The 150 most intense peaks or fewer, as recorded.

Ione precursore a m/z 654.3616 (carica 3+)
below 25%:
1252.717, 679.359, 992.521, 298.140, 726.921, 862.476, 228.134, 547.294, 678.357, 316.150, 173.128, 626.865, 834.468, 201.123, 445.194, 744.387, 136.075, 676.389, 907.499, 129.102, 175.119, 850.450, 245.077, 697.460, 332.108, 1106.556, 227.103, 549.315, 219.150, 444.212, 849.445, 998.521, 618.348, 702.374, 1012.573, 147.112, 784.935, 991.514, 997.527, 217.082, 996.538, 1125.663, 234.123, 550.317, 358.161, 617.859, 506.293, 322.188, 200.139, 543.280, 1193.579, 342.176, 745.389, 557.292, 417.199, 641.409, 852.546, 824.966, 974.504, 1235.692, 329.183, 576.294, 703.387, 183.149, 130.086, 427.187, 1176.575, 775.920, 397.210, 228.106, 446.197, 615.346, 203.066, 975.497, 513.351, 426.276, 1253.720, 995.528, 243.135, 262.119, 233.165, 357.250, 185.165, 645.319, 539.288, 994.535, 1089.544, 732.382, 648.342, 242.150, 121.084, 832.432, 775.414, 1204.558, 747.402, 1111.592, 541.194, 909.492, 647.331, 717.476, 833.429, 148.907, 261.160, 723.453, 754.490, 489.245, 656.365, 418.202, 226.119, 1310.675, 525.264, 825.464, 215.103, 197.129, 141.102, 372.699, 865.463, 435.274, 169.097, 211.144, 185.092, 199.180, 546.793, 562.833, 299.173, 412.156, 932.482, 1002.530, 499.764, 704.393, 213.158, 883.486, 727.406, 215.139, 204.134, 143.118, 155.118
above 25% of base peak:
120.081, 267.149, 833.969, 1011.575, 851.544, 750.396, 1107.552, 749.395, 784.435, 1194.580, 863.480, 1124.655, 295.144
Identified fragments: 120.081 = imm. F | 121.084 = imm. F isotope | 129.102 = y1-H2O | 130.086 = y1-NH3 | 147.112 = y1 | 173.128 = int(TV-CO) | 183.149 = int(PL-CO) | 200.139 = int(VQ-CO) | 201.123 = int(TV) | 211.144 = int(PL) | 215.103 = int(VD) | 217.082 = int(DT) | 228.134 = int(VQ) | 242.150 = int(QI) | 267.149 = a2 | 295.144 = b2 | 298.140 = int(VDT-H2O) | 316.150 = int(VDT) | 329.183 = int(TVQ) | 357.250 = y3 | 426.276 = y7^2+ | 444.212 = int(DTVQ) | 506.293 = y8^2+ | 513.351 = y4 | 562.833 = y9^2+ | 618.348 = y10-NH3^2+ | 626.865 = y10^2+ | 641.409 = y5 | 726.921 = y12^2+ | 754.490 = y6 | 775.920 = y13-NH3^2+ | 784.435 = y13^2+ | 784.935 = y13^2+ isotope | 824.966 = y14-H2O^2+ | 825.464 = y14-H2O^2+ isotope | 833.969 = y14^2+ | 834.468 = y14^2+ isotope | 851.544 = y7 | 852.546 = y7 isotope | 907.499 = y15^2+ | 932.482 = b8-H2O | 1011.575 = y8 | 1012.573 = y8 isotope | 1124.655 = y9 | 1125.663 = y9 isotope | 1235.692 = y10-NH3 | 1252.717 = y10 | 1253.720 = y10 isotope
Possible peptides:
1) FFVDTVQIC[Carbamidomethyl]PLQRPLK (near certain)
Formula: C91H145N23O23S | Monoisotopic mass: 1960.0604 Da | Intensity explained: 51% | Source protein: Tripeptidyl-peptidase 2 (KIW84_065364, A0A9D5A9N1) | Taxon: Pisum sativum | Order not fixed by the main ion series: T5-V6, P14-L15

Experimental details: Organism: Lathyrus oleraceus. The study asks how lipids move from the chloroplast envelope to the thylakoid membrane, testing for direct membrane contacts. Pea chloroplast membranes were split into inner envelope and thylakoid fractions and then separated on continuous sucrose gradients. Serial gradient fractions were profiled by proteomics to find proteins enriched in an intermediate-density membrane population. Sample conditions: material: chloroplast membrane fraction; extract: sucrose gradient membrane fraction, in-gel tryptic digest. The protease used was trypsin. Which instrument? Orbitrap Eclipse.